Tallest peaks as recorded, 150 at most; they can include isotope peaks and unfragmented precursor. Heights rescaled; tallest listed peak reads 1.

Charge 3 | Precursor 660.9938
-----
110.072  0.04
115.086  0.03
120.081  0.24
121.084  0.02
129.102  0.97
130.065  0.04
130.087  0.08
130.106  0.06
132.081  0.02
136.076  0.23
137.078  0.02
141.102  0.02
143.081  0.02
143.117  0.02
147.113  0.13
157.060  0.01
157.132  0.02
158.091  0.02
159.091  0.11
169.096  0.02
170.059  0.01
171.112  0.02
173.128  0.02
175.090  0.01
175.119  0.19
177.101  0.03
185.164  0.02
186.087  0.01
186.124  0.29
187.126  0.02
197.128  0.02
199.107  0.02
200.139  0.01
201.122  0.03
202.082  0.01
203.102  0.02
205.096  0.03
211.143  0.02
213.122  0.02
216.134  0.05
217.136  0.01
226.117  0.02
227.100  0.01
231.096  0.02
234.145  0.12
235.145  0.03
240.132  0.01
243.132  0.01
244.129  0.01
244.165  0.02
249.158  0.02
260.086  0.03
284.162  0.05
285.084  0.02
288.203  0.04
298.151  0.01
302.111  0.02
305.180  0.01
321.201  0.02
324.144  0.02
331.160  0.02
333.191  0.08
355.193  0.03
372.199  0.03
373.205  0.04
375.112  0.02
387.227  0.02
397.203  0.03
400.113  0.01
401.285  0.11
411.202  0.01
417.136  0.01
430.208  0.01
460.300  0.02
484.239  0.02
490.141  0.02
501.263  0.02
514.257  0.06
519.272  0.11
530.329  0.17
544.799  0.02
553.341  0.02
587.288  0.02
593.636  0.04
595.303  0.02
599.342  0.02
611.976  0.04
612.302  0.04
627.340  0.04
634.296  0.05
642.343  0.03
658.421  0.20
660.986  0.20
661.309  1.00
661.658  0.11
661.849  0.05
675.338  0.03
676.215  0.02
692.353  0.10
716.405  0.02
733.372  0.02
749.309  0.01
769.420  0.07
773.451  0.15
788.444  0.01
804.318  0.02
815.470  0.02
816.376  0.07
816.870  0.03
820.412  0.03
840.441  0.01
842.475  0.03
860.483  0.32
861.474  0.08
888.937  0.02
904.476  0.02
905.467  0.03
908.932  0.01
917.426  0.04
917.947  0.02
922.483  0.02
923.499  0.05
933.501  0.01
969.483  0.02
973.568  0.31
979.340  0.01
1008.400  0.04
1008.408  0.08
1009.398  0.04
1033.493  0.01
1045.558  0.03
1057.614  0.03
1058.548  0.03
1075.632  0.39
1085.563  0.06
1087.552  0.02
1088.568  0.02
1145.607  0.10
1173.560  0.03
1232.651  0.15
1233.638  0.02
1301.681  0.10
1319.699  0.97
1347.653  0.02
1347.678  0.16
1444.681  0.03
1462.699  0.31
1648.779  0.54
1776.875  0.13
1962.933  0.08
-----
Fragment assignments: Imm-F = 120.081, Imm-F M+1 = 121.084, y(1)-NH3 = 158.091, Imm-W = 159.091, int(LS-CO) = 173.128, y(1) = 175.119, a(2) = 177.101, int(GK) = 186.124, int(GK) M+1 = 187.126, int(LS) = 201.122, b(2) = 205.096, int(DK-CO) = 216.134, int(DK-CO) M+1 = 217.136, int(EI) = 243.132, int(DK) = 244.129, int(DSG) = 260.086, y(2) = 288.203, int(WD) = 302.111, y(5)-NH3(2+) = 321.201, int(SDK) = 331.160, b(3) = 333.191, int(DDSG) = 375.112, y(6)(2+) = 387.227, y(3) = 401.285, int(KWD) = 430.208, b(4)-H2O = 501.263, b(4) = 519.272, y(4) = 530.329, y(9)(2+) = 544.799, b(5) = 634.296, y(5) = 658.421, y(6) = 773.451, y(14)-NH3(2+) = 816.376, y(14)-NH3(2+) M+1 = 816.870, y(7)-H2O = 842.475, y(7) = 860.483, y(15)(2+) = 888.937, y(16)-NH3(2+) = 908.932, y(8) = 973.568, b(9) = 1008.408, y(10) = 1145.607, y(11) = 1232.651, y(12) = 1347.678, y(13)-H2O = 1444.681, y(13) = 1462.699, y(14) = 1648.779, y(15) = 1776.875
Candidate sequences: {"FGKWDDSGDLSDKEIIR": 0.99}
Calculated mass: 1979.9589 Da | Intensity explained: 40% | Bond coverage: 15 of 16 | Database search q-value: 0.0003 | Protein match: PDZ domain-containing protein (LOC100821847, I1H3B2) | Precursor neutral mass: 1979.960 Da

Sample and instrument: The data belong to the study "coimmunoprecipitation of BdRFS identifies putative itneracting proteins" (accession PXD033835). Organism(s): Brachypodium distachyon. Conditions of this sample: material: leaf; health: healthy; extract: co-immunoprecipitation eluate, in-gel trypsin digest. The digestion used trypsin. Instrument: Q Exactive HF. Fragment m/z values are singly charged equivalents where a charge could be assigned, and as recorded otherwise.